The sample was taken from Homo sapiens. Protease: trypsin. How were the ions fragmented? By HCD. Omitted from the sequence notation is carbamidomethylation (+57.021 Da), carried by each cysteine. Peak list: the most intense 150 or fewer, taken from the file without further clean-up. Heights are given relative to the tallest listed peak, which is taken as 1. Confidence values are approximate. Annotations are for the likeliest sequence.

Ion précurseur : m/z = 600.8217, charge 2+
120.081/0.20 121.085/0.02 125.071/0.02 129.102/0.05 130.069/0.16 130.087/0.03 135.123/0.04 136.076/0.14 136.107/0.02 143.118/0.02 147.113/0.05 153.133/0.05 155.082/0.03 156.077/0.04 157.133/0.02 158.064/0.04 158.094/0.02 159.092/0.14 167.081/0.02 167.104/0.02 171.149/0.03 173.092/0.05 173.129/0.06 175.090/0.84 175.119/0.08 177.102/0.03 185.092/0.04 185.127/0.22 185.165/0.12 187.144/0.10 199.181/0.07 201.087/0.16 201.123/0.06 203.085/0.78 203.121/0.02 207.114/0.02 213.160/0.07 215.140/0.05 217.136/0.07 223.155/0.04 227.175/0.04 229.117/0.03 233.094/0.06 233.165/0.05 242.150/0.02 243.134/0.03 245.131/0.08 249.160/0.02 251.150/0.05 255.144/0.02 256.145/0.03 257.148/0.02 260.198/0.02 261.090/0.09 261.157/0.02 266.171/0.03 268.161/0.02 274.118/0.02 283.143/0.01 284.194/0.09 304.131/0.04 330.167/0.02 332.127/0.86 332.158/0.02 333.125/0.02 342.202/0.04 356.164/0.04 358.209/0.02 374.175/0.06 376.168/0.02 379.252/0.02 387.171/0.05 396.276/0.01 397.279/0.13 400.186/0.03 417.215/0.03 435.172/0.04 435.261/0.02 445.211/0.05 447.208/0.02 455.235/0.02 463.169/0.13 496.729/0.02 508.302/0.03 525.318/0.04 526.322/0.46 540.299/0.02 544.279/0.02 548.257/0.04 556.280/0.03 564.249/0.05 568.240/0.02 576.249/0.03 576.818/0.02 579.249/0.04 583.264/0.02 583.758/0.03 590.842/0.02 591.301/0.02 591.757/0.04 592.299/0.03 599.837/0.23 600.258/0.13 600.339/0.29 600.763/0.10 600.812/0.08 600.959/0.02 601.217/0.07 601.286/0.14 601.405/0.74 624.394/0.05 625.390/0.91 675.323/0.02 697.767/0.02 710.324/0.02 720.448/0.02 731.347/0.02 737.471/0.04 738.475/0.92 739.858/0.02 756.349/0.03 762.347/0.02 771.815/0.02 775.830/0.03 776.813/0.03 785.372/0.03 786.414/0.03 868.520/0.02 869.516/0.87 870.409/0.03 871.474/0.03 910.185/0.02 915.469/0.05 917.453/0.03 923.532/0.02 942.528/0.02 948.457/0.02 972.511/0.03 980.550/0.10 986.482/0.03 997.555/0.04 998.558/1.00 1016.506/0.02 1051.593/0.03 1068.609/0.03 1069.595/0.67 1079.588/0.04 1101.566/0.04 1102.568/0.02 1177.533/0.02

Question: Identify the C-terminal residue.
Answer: Arginine, symbol R.

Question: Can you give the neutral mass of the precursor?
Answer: 1199.629 Da, the result of (m/z minus 1.00728) times 2.

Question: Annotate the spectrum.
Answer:
  185.127 y1 +R(+10)
  284.194 y2 +V
  397.279 y3 +L
  526.322 y4 +E
  625.390 y5 +V
  738.475 y6 +L
  869.516 y7 +M
  435.261 y7(2+)
  998.558 y8 +E
  1069.595 y9 +A
  203.085 b2 +MA
  332.127 b3 +E
  463.169 b4 +M
  576.249 b5 +L
  675.323 b6 +V
  917.453 b8 +EL
  1016.506 b9 +V
  980.550 y8-H2O
  1051.593 y9-H2O
  175.090 a2
  304.131 a3
  435.172 a4
  548.257 a5
  173.092 AE-CO internal
  185.165 LV-CO internal
  201.087 AE internal
  201.123 VE-CO internal
  213.160 LV internal
  215.140 EL-CO internal
  217.136 ML-CO internal
  229.117 VE internal
  233.094 EM-CO internal
  243.134 EL internal
  245.131 ML internal
  261.090 EM internal
  342.202 LVE internal
  356.164 EML-H2O internal
  374.175 EML internal
  445.211 AEML internal
  333.125 b3 13C

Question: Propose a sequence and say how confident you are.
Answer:
1. MAEMLVELVR(+10): 99%

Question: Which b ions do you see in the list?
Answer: b2, b3, b4, b5, b6, b8 and b9.

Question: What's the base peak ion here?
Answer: m/z 998.558 is labelled y8, which refers to the last 8 residues (EMLVELVR), charge 1+.